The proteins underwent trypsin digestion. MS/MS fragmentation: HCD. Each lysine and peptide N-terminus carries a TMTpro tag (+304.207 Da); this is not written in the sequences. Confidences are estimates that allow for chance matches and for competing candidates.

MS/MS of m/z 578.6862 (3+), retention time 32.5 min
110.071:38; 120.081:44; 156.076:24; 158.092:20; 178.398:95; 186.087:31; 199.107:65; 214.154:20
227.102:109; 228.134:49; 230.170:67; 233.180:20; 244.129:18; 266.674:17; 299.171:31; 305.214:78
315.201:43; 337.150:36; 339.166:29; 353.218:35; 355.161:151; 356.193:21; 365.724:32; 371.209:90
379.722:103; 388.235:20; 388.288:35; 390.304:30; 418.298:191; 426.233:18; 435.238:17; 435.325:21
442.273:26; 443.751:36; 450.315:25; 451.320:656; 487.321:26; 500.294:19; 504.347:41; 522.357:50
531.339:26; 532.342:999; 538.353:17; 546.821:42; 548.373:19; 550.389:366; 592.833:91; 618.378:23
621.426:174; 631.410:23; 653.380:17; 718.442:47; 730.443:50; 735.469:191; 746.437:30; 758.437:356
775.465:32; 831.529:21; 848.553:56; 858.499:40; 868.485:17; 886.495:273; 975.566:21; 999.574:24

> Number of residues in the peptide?
It has 10 residues.

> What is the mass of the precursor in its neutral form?
Mass (neutral) 1733.037 Da, computed as (m/z − 1.00728) × 3.

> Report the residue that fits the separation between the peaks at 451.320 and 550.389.
A residue mass of 99.068, that of valine (V), matches the observed gap of 99.069.

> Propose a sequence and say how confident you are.
LNPEQLNAVK
Assignment confidence: 0.99
Runners-up: none

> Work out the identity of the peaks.
y1 = 451.320 | y2 = 550.389 | y3 = 621.426 | y4 = 735.469 | y5 = 848.553 | b1 = 418.298 | b2 = 532.342 | b4 = 758.437 | b5 = 886.495 | b6 = 999.574 | y4-17 = 718.442 | y5-17 = 831.529 | b5-18 = 868.485 | a1 = 390.304 | a2 = 504.347 | a4 = 730.443 | a5 = 858.499 | int. NA-28 = 158.092 | int. NA = 186.087 | int. PE-28 = 199.107 | int. PE = 227.102 | int. LN = 228.134 | int. LNA = 299.171 | int. PEQ-18 = 337.150 | int. PEQ = 355.161 | int. QLN = 356.193 | whole tag = 305.214

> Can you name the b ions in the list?
b1, b2, b4, b5 and b6.

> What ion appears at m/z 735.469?
The peak at m/z 735.469 is assigned to y4, which represents the last 4 residues (NAVK), charge 1+.

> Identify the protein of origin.
Prefoldin subunit 5 (GIM5, Q04493), residues 11 to 20.

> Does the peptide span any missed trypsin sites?
The peptide contains none.